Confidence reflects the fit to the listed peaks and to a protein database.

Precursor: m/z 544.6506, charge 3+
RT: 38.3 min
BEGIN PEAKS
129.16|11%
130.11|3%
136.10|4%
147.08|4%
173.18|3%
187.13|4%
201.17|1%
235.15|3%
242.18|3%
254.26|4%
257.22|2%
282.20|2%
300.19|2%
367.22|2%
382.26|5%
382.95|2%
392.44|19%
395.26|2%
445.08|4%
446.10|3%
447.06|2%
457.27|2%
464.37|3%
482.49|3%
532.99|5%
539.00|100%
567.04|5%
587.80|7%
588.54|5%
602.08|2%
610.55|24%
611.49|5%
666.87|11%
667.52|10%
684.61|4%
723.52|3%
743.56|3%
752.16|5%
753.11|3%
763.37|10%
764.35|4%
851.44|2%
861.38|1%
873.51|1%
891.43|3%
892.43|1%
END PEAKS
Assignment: EGILSLKKPLNYEK (prob. 99%)
Theoretical neutral mass: 1630.9294 Da | Error: +0.3 ppm | Share of listed intensity explained: 64% | Backbone bonds with an ion: 8 of 13 | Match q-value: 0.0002 | Stretches of unproven order: L6-K7, P9-E13
Annotated peaks: [(129.16, "y1-H2O"), (136.10, "imm. Y"), (147.08, "y1"), (187.13, "b2"), (300.19, "b3"), (382.26, "y6++"), (395.26, "b4-H2O"), (539.00, "precursor-H2O+++"), (567.04, "y9++"), (610.55, "y10++"), (666.87, "y11++"), (752.16, "y13++"), (763.37, "y6"), (764.35, "y6 iso1"), (891.43, "y7"), (892.43, "y7 iso1")]

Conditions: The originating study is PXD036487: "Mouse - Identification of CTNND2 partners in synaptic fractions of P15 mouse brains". Sample species: Mus musculus. Conditions of this sample: strain: Swiss; material: brain synaptic membrane fraction; time: postnatal day 15. The digesting enzyme was trypsin. Instrument = Orbitrap Fusion; fragmentation = HCD. Expect fragment mass errors of up to 0.5 m/z.